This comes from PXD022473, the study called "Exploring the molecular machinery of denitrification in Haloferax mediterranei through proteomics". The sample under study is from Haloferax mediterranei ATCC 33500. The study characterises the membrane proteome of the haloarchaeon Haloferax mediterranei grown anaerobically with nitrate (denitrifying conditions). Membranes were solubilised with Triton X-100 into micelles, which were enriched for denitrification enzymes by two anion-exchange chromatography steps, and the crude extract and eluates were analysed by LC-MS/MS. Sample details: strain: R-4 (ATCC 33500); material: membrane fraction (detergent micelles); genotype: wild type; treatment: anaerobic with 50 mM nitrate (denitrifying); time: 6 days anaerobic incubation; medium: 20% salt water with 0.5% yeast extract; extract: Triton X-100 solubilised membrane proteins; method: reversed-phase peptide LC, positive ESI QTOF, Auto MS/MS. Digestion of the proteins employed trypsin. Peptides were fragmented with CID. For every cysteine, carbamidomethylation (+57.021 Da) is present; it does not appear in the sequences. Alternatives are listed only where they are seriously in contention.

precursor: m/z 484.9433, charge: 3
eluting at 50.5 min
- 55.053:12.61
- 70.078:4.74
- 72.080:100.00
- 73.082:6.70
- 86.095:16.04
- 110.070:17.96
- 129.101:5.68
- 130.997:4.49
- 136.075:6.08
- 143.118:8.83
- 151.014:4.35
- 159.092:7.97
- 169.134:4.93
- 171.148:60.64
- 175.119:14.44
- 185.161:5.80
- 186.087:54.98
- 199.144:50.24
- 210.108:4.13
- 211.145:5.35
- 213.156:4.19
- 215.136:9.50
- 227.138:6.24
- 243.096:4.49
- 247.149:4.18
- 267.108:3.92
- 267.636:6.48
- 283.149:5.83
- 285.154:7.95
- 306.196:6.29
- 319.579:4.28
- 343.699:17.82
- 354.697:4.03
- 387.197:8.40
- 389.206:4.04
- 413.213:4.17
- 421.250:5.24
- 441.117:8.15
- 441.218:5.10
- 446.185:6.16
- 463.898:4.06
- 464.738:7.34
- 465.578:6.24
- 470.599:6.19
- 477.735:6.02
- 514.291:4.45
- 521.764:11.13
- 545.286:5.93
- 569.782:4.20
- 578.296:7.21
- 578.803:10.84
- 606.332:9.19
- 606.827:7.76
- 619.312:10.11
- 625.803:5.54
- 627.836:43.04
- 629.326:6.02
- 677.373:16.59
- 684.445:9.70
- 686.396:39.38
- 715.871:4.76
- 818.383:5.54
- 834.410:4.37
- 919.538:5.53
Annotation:
175.119,y1 +R
387.197,y3 +PD
267.636,y4(2+) +F
834.410,y6 +EK[+43.0058]
521.764,y8(2+) +AH
578.296,y9(2+) +L
627.836,y10(2+) +V
677.373,y11(2+) +V
199.144,b2 +VV
919.538,b8
477.735,y7-17(2+)
569.782,y9-17(2+)
619.312,y10-17(2+)
171.148,a2
267.108,internal HE
72.080,immonium V
86.095,immonium L/I
110.070,immonium H
73.082,immonium V iso1
Plausible peptides: {"VVVLAHEK[+43.0058]FPDR": 0.85}
PTMs: carbamylation on K8; Formula: C66H105N19O18; Monoisotopic mass: 1451.7885 Da; Error: +13.5 ppm; Explained intensity: 51%; Backbone bonds with an ion: 8 of 11; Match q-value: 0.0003; Source protein: DUF1611 domain-containing protein (HFX_2661, I3R7X9); Location: 7-18; Neutral mass: 1451.808 Da